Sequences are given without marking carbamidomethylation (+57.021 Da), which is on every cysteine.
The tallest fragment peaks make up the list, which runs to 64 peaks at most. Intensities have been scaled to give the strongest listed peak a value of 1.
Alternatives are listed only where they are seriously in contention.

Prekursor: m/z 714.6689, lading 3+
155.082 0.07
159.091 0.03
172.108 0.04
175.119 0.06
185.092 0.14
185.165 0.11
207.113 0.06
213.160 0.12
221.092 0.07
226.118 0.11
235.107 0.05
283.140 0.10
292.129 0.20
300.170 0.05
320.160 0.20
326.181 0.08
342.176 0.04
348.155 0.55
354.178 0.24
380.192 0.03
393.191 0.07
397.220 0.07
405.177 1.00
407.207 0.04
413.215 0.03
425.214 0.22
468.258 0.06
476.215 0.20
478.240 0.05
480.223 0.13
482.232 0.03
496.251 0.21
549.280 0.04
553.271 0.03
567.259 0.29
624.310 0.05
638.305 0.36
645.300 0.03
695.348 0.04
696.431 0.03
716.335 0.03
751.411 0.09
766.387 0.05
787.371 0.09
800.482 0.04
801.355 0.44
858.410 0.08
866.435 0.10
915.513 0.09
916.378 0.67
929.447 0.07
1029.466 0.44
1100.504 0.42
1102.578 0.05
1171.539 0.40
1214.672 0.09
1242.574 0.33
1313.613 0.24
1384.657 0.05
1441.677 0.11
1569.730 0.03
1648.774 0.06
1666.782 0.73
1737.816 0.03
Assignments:
175.12,y1 +R
393.19,y3 +SM
480.22,y4 +S
567.26,y5 +S
801.36,y7 +YA
916.38,y8 +D
1029.47,y9 +I
1100.50,y10 +A
1171.54,y11 +A
1242.57,y12 +A
1313.61,y13 +A
1384.66,y14 +A
1441.68,y15 +G
1569.73,y17 +GA
1666.78,y18 +P
1737.82,y19 +A
185.09,b2 +(+42.01)-AA
348.16,b3 +Y
405.18,b4 +G
476.22,b5 +A
1648.77,y18-H2O
320.16,a3
155.08,int PG
207.11,int AY-CO
221.09,int YG
226.12,int GAP
235.11,int AY
283.14,int GAPG
292.13,int AYG
354.18,int PGAGA
425.21,int PGAGAA
Possible sequences:
* (+42.01)-AAYGAPGAGAAAAAIDYASSSMR, probability 0.99
Modifications: acetylation on the N-terminus
Molecular formula: C91H140N26O32S
Backbone bonds with an ion: 18 of 22
Source protein: Uncharacterized protein (NEMVEDRAFT_v1g247874, A7SX05)
Location: 2-24
Protein's organism: Nematostella vectensis
Measured neutral mass: 2140.985 Da
Order taken from the database: A1-A2, G7-A8, Y17-A18, S21-M22

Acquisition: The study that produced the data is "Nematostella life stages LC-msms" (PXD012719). Taxonomy: Nematostella vectensis. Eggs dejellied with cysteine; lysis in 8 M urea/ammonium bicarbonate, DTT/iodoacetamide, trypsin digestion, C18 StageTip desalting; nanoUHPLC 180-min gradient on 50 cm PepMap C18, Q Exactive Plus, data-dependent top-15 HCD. The sample was digested using trypsin. Fragment peaks have been charge-reduced to 1+ wherever their charge could be determined.